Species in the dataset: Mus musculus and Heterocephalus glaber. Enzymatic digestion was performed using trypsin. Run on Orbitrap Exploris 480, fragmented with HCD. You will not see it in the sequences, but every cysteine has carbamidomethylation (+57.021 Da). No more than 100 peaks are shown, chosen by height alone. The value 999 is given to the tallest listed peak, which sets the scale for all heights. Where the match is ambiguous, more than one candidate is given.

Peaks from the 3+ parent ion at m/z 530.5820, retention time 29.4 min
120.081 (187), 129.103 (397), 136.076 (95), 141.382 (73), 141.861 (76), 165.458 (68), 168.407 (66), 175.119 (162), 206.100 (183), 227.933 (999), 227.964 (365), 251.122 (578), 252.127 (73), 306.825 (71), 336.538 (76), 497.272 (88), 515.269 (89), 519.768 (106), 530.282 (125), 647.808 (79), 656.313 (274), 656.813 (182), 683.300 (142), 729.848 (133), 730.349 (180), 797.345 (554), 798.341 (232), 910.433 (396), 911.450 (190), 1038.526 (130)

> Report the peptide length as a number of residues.
13 residues.

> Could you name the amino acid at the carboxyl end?
The residue is arginine (R).

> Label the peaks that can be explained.
a2	251.122
y6	797.345
y7	910.433
y11 2+	656.313
y6 M+1	798.341
imm. F	120.081
y11 2+ M+1	656.813
y12 2+ M+1	730.349
y1	175.119
y5	683.300
y12 2+	729.848
y8	1038.526
y8 2+	519.768
imm. Y	136.076
a2 M+1	252.127

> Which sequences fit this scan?
MFSGEKINYTEDR (0.99)

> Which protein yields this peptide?
Glucose-6-phosphate isomerase (Gpi, A0AAX6RH59, Heterocephalus glaber), residues 84 to 96; the same sequence is also encoded elsewhere (other genes: 1).